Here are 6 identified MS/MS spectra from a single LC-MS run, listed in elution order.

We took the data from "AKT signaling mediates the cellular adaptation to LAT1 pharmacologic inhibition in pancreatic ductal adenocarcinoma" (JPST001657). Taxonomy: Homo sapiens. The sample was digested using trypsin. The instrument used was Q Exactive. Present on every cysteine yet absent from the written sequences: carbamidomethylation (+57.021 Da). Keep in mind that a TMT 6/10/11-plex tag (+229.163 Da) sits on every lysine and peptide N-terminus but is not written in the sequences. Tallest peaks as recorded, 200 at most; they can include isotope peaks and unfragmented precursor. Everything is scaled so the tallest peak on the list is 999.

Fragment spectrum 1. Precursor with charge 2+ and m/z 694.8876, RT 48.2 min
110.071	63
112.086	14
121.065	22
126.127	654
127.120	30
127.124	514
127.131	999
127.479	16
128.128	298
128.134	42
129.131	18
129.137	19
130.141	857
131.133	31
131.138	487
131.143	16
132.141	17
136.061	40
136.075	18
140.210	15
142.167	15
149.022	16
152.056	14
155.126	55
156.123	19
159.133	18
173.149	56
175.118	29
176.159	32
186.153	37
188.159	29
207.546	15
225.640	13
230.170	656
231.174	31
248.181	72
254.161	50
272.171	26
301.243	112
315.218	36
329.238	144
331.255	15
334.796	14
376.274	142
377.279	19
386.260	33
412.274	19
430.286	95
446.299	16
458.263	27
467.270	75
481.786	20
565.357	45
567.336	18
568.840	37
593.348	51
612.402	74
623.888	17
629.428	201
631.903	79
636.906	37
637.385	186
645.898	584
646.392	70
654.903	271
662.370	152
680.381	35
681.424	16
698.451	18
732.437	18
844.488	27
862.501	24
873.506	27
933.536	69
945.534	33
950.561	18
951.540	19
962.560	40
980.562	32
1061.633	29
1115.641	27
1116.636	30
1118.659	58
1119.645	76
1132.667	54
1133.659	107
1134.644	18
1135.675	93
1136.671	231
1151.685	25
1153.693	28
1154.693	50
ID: VTYS[Phospho]PRK [very strong]
Peak assignments:
127.131  tag reporter
130.141  tag reporter
230.170  cleaved tag
126.127  tag reporter
645.898  parent-H3PO4 2+
127.124  tag reporter
131.138  tag reporter
128.128  tag reporter
629.428  y3
662.370  b4-H3PO4
329.238  b1
376.274  y1
301.243  a1
430.286  b2
612.402  y3-NH3
593.348  b3
565.357  a3
128.134  tag reporter
962.560  y6-H3PO4
131.133  tag reporter
231.174  cleaved tag 13C
127.120  tag reporter
458.263  b6-H3PO4 2+
481.786  y6-H3PO4 2+
377.279  y1 13C
412.274  b2-H2O
129.137  tag reporter
136.075  imm. Y
129.131  tag reporter
698.451  y4-H3PO4
132.141  tag reporter 13C
131.143  tag reporter
112.086  imm. R-NH3

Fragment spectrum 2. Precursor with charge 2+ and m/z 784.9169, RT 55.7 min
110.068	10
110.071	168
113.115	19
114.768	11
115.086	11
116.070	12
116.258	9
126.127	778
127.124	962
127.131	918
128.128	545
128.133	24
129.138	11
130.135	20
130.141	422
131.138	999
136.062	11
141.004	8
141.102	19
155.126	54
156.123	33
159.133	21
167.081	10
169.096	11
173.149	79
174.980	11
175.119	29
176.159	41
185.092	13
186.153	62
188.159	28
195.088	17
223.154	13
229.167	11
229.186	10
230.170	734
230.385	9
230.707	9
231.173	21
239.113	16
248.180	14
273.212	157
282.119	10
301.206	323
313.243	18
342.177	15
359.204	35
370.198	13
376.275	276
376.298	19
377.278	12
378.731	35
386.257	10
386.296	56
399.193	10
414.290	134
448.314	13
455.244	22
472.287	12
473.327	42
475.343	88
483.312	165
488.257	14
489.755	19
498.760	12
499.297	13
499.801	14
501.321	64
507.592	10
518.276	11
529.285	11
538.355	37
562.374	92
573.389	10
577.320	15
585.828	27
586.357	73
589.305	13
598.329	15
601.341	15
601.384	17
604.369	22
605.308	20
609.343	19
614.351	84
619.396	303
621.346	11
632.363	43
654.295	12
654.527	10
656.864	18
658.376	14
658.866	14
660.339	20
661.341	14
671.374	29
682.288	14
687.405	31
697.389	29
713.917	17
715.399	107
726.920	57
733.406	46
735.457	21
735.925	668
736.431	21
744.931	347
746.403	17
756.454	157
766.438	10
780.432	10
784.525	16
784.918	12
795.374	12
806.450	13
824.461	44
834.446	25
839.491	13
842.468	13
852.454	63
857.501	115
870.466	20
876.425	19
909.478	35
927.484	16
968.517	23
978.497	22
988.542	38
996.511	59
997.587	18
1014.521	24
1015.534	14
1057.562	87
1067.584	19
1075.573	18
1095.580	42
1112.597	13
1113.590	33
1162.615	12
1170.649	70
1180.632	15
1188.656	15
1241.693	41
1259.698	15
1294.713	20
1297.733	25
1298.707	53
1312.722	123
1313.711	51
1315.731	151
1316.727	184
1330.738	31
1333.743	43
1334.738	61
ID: ALS[Phospho]MTHGSVK [strong] / ALSMT[Phospho]HGSVK [very weak]
Positional isomers that this scan does not fully resolve.
Peak assignments for the first candidate:
131.138  tag reporter
127.124  tag reporter
127.131  tag reporter
126.127  tag reporter
230.170  cleaved tag
735.925  parent-H3PO4 2+
128.128  tag reporter
130.141  tag reporter
301.206  b1
619.396  y4
376.275  y1
110.071  imm. H
483.312  b3-H3PO4
756.454  y5
273.212  a1
414.290  b2
857.501  y6
715.399  b5-H3PO4
562.374  y3
475.343  y2
1057.562  y8-H3PO4
614.351  b4-H3PO4
1170.649  y9-H3PO4
852.454  b6-H3PO4
996.511  b8-H3PO4
386.296  a2
1095.580  b9-H3PO4
988.542  y7
378.731  y5 2+
909.478  b7-H3PO4
585.828  y9-H3PO4 2+
128.133  tag reporter
455.244  b7-H3PO4 2+
231.173  cleaved tag 13C
736.431  parent-H3PO4 2+ 13C
130.135  tag reporter
601.384  y4-H2O
195.088  int. HG
239.113  int. TH
839.491  y6-H2O
377.278  y1 13C
498.760  b8-H3PO4 2+
784.918  parent 2+
129.138  tag reporter
529.285  y8-H3PO4 2+
282.119  int. HGS

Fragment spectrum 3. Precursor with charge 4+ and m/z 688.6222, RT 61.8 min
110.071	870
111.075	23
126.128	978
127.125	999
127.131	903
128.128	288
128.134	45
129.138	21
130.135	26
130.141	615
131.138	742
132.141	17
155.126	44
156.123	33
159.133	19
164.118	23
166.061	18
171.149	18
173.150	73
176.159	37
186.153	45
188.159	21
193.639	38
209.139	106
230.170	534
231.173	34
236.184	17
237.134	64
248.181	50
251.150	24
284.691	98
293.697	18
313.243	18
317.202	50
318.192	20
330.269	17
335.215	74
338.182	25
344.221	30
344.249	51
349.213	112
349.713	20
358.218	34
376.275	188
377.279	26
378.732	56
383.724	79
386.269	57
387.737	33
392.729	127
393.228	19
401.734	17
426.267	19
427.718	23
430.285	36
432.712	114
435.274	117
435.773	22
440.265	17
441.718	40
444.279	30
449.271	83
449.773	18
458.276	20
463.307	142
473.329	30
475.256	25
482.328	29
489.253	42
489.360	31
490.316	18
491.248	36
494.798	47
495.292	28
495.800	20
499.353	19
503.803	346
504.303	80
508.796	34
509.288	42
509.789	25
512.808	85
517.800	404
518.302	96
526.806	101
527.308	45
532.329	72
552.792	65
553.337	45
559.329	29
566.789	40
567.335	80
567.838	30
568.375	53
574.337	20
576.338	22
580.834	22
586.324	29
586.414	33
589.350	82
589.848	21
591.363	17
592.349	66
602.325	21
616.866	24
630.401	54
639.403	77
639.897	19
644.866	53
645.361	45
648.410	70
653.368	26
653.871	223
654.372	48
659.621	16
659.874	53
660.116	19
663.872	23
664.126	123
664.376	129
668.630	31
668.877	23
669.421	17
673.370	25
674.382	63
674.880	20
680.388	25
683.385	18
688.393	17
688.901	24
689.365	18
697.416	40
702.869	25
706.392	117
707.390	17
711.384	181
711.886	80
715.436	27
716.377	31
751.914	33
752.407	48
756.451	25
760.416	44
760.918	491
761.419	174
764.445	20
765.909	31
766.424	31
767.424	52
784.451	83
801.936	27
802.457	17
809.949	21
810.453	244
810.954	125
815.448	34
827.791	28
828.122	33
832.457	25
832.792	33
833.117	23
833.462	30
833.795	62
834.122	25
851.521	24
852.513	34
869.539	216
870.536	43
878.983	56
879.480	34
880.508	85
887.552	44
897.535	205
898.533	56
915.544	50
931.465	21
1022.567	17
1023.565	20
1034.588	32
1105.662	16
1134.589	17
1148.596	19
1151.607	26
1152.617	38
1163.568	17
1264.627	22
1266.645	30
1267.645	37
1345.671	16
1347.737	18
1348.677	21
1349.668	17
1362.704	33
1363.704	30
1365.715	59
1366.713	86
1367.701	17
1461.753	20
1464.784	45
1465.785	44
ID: RLS[Phospho]ESLHVVDENKNESK [strong] / RLSES[Phospho]LHVVDENKNESK [very weak]
Positional isomers that this scan does not fully resolve.
Peak assignments for the first candidate:
127.125  tag reporter
126.128  tag reporter
127.131  tag reporter
110.071  imm. H
131.138  tag reporter
130.141  tag reporter
230.170  cleaved tag
760.918  y9 2+
517.800  b7-H3PO4 2+
128.128  tag reporter
810.453  y10 2+
653.871  y7 2+
897.535  b6-H3PO4
376.275  y1
711.384  y8 2+
761.419  y9 2+ 13C
463.307  y2
664.376  parent-H3PO4 4+ 13C
392.729  b5-H3PO4 2+
810.954  y10 2+ 13C
664.126  parent-H3PO4 4+
706.392  y4
432.712  b5-H2O 2+
349.213  b4-H3PO4 2+
209.139  int. HV-CO
284.691  b3-H3PO4 2+
518.302  b7-H3PO4 2+ 13C
449.271  b6-H3PO4 2+
784.451  b5-H3PO4
589.350  y6 2+
567.335  b8-H3PO4 2+
711.886  y8 2+ 13C
532.329  y5 2+
592.349  y3
237.134  int. HV
674.382  b10-H3PO4 2+
386.269  b1
878.983  y11 2+
898.533  b6-H3PO4 13C
644.866  y7-H2O 2+
568.375  b3-H3PO4
654.372  y7 2+ 13C
752.407  y9-NH3 2+
128.134  tag reporter
489.253  b6-H2O 2+
697.416  b4-H3PO4
441.718  b5 2+
566.789  b7 2+
193.639  b1 2+
231.173  cleaved tag 13C
879.480  y11 2+ 13C
751.914  y9-H2O 2+
1034.588  b7-H3PO4
716.377  int. DENK
567.838  b8-H3PO4 2+ 13C
586.324  y11 3+
482.328  b2-NH3
801.936  y10-NH3 2+
377.279  y1 13C
130.135  tag reporter
702.869  y8-NH3 2+
338.182  int. SLH
616.866  b9-H3PO4 2+
251.150  int. LH
111.075  imm. H 13C
580.834  y6-NH3 2+
589.848  y6 2+ 13C
129.138  tag reporter
349.713  b4-H3PO4 2+ 13C
674.880  b10-H3PO4 2+ 13C
574.337  y3-H2O
393.228  b5-H3PO4 2+ 13C
499.353  b2
449.773  b6-H3PO4 2+ 13C
707.390  y4 13C
132.141  tag reporter 13C

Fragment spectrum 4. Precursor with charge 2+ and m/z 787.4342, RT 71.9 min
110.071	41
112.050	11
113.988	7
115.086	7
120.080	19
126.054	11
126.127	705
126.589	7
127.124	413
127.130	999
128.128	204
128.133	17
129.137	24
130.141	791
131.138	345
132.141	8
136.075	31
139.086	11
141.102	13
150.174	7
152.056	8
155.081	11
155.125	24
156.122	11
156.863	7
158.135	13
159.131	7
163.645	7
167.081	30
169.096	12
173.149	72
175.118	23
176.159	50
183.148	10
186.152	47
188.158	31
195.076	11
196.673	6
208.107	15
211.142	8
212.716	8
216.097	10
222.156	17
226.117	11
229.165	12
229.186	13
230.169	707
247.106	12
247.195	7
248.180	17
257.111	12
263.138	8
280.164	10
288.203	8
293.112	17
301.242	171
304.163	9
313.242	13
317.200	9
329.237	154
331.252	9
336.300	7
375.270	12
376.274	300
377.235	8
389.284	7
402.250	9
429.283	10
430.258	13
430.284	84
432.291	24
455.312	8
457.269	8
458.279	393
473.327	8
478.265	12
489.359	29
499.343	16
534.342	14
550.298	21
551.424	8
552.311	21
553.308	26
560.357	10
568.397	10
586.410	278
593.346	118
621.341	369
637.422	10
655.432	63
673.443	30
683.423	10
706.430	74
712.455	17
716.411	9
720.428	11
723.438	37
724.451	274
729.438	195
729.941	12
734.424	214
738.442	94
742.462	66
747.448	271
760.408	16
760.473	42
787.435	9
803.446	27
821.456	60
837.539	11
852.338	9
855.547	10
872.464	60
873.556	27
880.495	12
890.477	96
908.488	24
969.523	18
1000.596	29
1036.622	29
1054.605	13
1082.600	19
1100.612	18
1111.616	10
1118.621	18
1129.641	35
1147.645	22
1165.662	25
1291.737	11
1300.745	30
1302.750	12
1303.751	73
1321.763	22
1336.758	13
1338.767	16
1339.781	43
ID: VEYISS[Phospho]PLK [strong] / VEYIS[Phospho]SPLK [very weak]
Positional isomers that this scan does not fully resolve.
Peak assignments for the first candidate:
127.130  tag reporter
130.141  tag reporter
230.169  cleaved tag
126.127  tag reporter
127.124  tag reporter
458.279  b2
621.341  b3
131.138  tag reporter
376.274  y1
586.410  y3
734.424  b4
128.128  tag reporter
301.242  a1
329.237  b1
593.346  a3
890.477  b6-H3PO4
738.442  parent-H3PO4 2+
430.284  a2
706.430  a4
742.462  y5-H3PO4
655.432  y4-H3PO4
821.456  b5
136.075  imm. Y
489.359  y2
803.446  b5-H2O
129.137  tag reporter
1147.645  y8-H3PO4
1100.612  b8-H3PO4
293.112  int. EY
128.133  tag reporter
183.148  int. PL-CO
855.547  y6-H3PO4
568.397  y3-H2O
716.411  b4-H2O
787.435  parent 2+
132.141  tag reporter 13C
211.142  int. PL

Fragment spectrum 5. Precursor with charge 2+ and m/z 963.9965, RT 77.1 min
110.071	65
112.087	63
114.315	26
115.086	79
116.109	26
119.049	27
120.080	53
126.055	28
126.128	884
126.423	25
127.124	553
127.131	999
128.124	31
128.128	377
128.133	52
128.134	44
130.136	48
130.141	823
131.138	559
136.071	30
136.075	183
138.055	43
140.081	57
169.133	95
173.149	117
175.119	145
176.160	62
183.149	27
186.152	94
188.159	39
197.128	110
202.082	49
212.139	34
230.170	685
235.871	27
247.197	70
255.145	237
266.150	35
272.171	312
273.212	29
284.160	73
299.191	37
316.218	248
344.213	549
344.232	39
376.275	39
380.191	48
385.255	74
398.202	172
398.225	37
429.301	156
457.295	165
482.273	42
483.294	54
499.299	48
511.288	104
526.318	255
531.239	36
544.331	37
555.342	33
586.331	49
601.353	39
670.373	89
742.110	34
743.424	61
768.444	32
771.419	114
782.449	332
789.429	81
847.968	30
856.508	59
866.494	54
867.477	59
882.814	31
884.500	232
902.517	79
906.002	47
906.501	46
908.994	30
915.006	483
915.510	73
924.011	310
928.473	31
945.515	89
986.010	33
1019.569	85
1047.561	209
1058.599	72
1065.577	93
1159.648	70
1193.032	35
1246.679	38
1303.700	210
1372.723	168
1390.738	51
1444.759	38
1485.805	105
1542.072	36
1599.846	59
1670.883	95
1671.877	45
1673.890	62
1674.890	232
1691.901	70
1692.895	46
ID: NLS[Phospho]GSTLYPVSNIPR [strong] / NLSGS[Phospho]TLYPVSNIPR [very weak]
Positional isomers that this scan does not fully resolve.
Peak assignments for the first candidate:
127.131  tag reporter
126.128  tag reporter
130.141  tag reporter
230.170  cleaved tag
131.138  tag reporter
127.124  tag reporter
344.213  b1
915.006  parent-H3PO4 2+
128.128  tag reporter
782.449  y7
272.171  y2
526.318  b3-H3PO4
316.218  a1
255.145  y2-NH3
884.500  b7-H3PO4
1303.700  y12
1047.561  b8-H3PO4
136.075  imm. Y
398.202  int. PVSN
1372.723  y13-H3PO4
457.295  b2
429.301  a2
175.119  y1
771.419  b6-H3PO4
197.128  int. PV
1485.805  y14-H3PO4
511.288  int. PVSNI
169.133  int. PV-CO
670.373  b5-H3PO4
945.515  y8
385.255  y3
915.510  parent-H3PO4 2+ 13C
284.160  int. PVS
1058.599  y9
1159.648  y10
112.087  imm. R-NH3
128.133  tag reporter
202.082  int. SN
586.331  y5
130.136  tag reporter
499.299  y4
128.134  tag reporter
482.273  y4-NH3
1444.759  b12-H3PO4
1246.679  y11
266.150  int. PVS-H2O
128.124  tag reporter

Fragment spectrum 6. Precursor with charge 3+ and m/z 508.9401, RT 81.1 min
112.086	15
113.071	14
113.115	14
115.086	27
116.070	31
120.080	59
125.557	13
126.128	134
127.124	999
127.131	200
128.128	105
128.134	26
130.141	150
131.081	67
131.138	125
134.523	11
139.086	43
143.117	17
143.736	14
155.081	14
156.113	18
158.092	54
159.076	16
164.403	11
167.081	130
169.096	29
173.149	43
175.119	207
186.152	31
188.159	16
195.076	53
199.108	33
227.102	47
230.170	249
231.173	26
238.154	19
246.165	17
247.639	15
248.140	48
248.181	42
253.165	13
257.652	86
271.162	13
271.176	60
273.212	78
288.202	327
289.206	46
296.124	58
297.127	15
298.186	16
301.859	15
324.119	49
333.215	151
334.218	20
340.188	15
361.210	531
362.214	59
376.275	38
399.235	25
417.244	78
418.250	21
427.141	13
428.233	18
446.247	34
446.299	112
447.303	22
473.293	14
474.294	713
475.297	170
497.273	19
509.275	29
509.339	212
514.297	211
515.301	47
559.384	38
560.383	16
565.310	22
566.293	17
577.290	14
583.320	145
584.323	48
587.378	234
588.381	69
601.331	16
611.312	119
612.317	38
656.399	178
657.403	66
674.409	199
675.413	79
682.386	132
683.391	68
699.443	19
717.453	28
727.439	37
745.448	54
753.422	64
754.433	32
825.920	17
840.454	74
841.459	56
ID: MLISAVS[Phospho]PEIR [very strong]
Peak assignments:
127.124  tag reporter
474.294  b2
361.210  b1
288.202  y2
230.170  cleaved tag
587.378  b3
514.297  y4
175.119  y1
127.131  tag reporter
674.409  b4
656.399  b4-H2O
475.297  b2 13C
333.215  a1
130.141  tag reporter
583.320  y5-H3PO4
126.128  tag reporter
682.386  y6-H3PO4
131.138  tag reporter
446.299  a2
128.128  tag reporter
257.652  y4 2+
675.413  b4 13C
417.244  y3
840.454  y8-H3PO4
588.381  b3 13C
683.391  y6-H3PO4 13C
131.081  int. SA-CO
657.403  b4-H2O 13C
753.422  y7-H3PO4
271.176  y2-NH3
362.214  b1 13C
841.459  y8-H3PO4 13C
745.448  b5
158.092  y1-NH3
584.323  y5-H3PO4 13C
515.301  y4 13C
227.102  int. PE
289.206  y2 13C
559.384  a3
727.439  b5-H2O
199.108  int. PE-CO
717.453  a5
231.173  cleaved tag 13C
128.134  tag reporter
399.235  y3-H2O
447.303  a2 13C
418.250  y3 13C
334.218  a1 13C
497.273  y4-NH3
159.076  int. SA
560.383  a3 13C
340.188  int. PEI
112.086  imm. R-NH3